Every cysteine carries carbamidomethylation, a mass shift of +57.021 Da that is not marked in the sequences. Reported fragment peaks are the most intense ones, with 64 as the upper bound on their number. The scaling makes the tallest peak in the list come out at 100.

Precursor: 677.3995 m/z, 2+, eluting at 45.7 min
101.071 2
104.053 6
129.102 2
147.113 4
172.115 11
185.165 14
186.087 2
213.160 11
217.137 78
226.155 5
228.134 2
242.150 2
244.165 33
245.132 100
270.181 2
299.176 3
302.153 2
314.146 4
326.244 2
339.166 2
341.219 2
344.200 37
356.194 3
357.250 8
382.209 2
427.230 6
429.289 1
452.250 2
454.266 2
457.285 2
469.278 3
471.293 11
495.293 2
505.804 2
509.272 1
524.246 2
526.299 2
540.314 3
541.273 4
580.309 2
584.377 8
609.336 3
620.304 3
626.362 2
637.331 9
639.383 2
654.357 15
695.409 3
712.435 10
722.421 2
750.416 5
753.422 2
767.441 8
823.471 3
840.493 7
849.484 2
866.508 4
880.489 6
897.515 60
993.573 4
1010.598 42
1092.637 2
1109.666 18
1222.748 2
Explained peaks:
245.132 b2
217.137 a2
897.515 y8
1010.598 y9
344.200 b3
244.165 y2
1109.666 y10
185.165 int. LV-CO
471.293 y4
213.160 int. LV
712.435 y6
584.377 y5
357.250 y3
840.493 y7
880.489 y8-NH3
104.053 Imm-M
427.230 int. LGQQ
226.155 y2-H2O
314.146 int. GQQ
993.573 y9-NH3
147.113 y1
823.471 y7-NH3
469.278 int. QLNL
356.194 int. QLN
695.409 y6-NH3
129.102 y1-H2O
228.134 int. LN
1222.748 y11
341.219 int. LNL
454.266 y4-NH3
505.804 y9 2+
186.087 int. GQ
326.244 int. LVL
242.150 int. QL
101.071 Imm-Q
457.285 b4
270.181 int. VLG
429.289 a4
Sequence: MLVLGQQLNLPK [0.99]
Chemical formula: C61H108N16O16S
Calculated monoisotopic mass: 1352.7850 Da
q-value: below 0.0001
Observed mass: 1352.784 Da

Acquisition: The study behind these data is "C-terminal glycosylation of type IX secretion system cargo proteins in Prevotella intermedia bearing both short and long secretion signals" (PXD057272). Sample source (organism): Prevotella intermedia ATCC 25611 = DSM 20706. Recorded for this sample: strain: ATCC 25611; medium: brain-heart infusion and tryptic soy broth with hemin, vitamin K and cysteine; time: 24 h growth. The proteins were cleaved with trypsin. Acquired on Orbitrap Fusion Lumos.